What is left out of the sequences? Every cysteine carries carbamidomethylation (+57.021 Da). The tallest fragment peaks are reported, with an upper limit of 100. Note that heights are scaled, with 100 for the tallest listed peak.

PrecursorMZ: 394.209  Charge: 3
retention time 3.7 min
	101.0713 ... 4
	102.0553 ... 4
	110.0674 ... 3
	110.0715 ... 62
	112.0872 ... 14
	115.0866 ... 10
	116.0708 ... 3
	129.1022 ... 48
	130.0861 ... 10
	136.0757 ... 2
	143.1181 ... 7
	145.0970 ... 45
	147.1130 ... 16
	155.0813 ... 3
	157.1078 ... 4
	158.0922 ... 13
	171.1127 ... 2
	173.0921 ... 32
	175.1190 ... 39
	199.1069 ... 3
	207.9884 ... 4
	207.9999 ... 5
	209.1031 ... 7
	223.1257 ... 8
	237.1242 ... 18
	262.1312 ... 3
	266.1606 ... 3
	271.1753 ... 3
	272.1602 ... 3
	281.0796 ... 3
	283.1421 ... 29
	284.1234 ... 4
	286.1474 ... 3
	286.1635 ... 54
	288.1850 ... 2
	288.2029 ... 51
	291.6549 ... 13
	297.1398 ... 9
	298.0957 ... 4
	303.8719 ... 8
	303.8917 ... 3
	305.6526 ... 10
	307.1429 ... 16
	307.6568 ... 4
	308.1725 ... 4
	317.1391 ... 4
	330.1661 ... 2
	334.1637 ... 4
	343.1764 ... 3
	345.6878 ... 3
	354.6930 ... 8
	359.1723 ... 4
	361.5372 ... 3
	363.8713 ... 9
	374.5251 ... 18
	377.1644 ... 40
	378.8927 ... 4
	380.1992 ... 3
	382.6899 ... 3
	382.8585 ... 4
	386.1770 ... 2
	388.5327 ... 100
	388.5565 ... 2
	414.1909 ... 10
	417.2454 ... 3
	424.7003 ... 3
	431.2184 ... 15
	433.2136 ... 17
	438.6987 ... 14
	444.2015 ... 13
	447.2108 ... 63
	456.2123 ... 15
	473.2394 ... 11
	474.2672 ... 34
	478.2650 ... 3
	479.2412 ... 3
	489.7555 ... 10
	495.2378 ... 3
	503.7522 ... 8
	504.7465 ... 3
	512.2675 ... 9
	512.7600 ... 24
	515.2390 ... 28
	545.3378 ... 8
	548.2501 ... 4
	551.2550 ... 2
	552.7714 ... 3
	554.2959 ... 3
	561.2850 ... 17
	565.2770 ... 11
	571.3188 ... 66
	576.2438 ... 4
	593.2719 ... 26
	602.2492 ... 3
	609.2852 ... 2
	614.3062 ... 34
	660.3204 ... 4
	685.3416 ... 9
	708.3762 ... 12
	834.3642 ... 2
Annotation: 175.12 -> y1, 288.20 -> y2, 417.25 -> y3, 474.27 -> y4, 571.32 -> y5, 286.16 -> y5^2, 708.38 -> y6, 354.69 -> y6^2, 512.76 -> y8^2, 317.14 -> b2, 473.24 -> b3, 237.12 -> b3^2, 305.65 -> b4^2, 382.69 -> b6^2, 447.21 -> b7^2, 503.75 -> b8^2, 157.11 -> y1-H2O, 158.09 -> y1-NH3, 271.18 -> y2-NH3, 554.30 -> y5-NH3, 345.69 -> y6-H2O^2, 456.21 -> b3-NH3, 593.27 -> b4-NH3, 297.14 -> b4-NH3^2, 438.70 -> b7-NH3^2, 495.24 -> b8-NH3^2, 388.53 -> prec-NH3^3, 155.08 -> internal-PG, 284.12 -> internal-PGE, 102.06 -> imm(E), 110.07 -> imm(H), 112.09 -> imm(R-NH3)
Best match: RCRHPGELR, probability 0.99
Chemical formula: C47H81N21O13S; Backbone bonds with an ion: 8 of 8; Species: Homo sapiens; Neutral mass: 1179.605 Da; Stretches of unproven order: none

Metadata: The sample comes from Homo sapiens. Experimental condition: material: right atrium biopsy; clinical group: mitral valve regurgitation; fraction: 7. enzyme=trypsin. Precursors were fragmented using HCD; instrument: Q Exactive.